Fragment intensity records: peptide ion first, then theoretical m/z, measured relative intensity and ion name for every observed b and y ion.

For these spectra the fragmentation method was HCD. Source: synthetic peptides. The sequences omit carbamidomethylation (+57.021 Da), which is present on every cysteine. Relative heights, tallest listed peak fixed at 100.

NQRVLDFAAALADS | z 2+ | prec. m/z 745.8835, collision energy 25
(106.050,2) y1+
(221.077,9) y2+
(243.109,1) b2+
(292.114,8) y3+
(399.210,2) b3+
(405.198,11) y4+
(437.233,1) b7++
(472.751,14) b8++
(476.235,6) y5+
(498.278,3) b4+
(508.270,69) b9++
(543.788,100) b10++
(547.272,5) y6+
(600.330,27) b11++
(611.362,6) b5+
(618.309,4) y7+
(635.849,10) b12++
(693.362,5) b13++
(726.389,6) b6+
(873.458,6) b7+
(944.495,13) b8+
(1015.532,20) b9+
(1086.569,49) b10+
(1199.653,14) b11+
(1270.690,4) b12+

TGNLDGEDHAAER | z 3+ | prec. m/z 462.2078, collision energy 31
(159.076,62) b2+
(175.119,31) y1+
(273.119,36) b3+
(292.151,22) y5++
(349.664,16) y6++
(375.199,22) y3+
(442.696,90) y8++
(446.236,37) y4+
(500.210,100) y9++
(556.752,80) y10++
(583.295,21) y5+
(613.773,36) y11++
(642.284,49) y12++
(698.322,23) y6+
(884.386,22) y8+
(999.413,33) y9+

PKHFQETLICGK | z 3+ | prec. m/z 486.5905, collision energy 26
(147.113,10) y1+
(204.134,15) y2+
(226.155,17) b2+
(255.645,3) b4++
(295.670,7) y5++
(319.674,15) b5++
(346.194,5) y6++
(363.214,8) b3+
(364.165,46) y3+
(384.195,37) b6++
(410.715,2) y7++
(434.719,45) b7++
(474.745,7) y8++
(477.249,100) y4+
(491.261,42) b8++
(510.282,7) b4+
(547.803,12) b9++
(548.279,11) y9++
(590.333,51) y5+
(616.808,21) y10++
(638.341,9) b5+
(656.329,3) b11++
(680.856,19) y11++
(691.381,38) y6+
(767.383,5) b6+
(820.423,23) y7+
(868.431,6) b7+
(981.515,6) b8+
(1095.550,3) y9+

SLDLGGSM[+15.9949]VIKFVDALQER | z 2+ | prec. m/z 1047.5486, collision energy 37
(175.119,36) y1+
(201.123,47) b2+
(316.150,62) b3+
(432.220,12) y3+
(543.277,6) b6+
(616.341,100) y5+
(731.368,28) y6+
(830.437,29) y7+
(977.505,77) y8+
(1105.600,87) y9+
(1218.684,48) y10+
(1317.753,20) y11+

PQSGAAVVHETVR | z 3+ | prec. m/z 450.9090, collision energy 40
(175.119,51) y1+
(226.119,46) b2+
(274.187,7) y2+
(313.151,11) b3+
(321.172,68) y5++
(370.172,7) b4+
(370.706,19) y6++
(375.235,38) y3+
(420.240,5) y7++
(441.209,10) b5+
(455.759,7) y8++
(491.277,5) y9++
(504.278,67) y4+
(512.246,21) b6+
(519.788,4) y10++
(611.315,6) b7+
(641.337,100) y5+
(740.405,70) y6+
(839.473,29) y7+
(910.510,19) y8+
(981.548,5) y9+
(1038.569,9) y10+
(1125.601,7) y11+

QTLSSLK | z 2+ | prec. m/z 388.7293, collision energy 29
(147.113,87) y1+
(230.114,4) b2+
(260.197,39) y2+
(274.176,6) y5++
(347.229,36) y3+
(434.261,100) y4+
(547.345,37) y5+
(630.346,2) b6+
(648.393,8) y6+

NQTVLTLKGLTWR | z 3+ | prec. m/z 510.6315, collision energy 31
(175.119,7) y1+
(231.627,1) y3++
(243.109,25) b2+
(344.156,5) b3+
(361.198,5) y2+
(380.727,20) y6++
(437.269,14) y7++
(462.246,16) y3+
(478.282,2) b9++
(487.793,54) y8++
(544.335,81) y9++
(575.330,8) y4+
(593.869,51) y10++
(632.352,79) y5+
(644.393,100) y11++
(760.446,29) y6+
(873.531,14) y7+
(974.578,18) y8+
(1087.662,10) y9+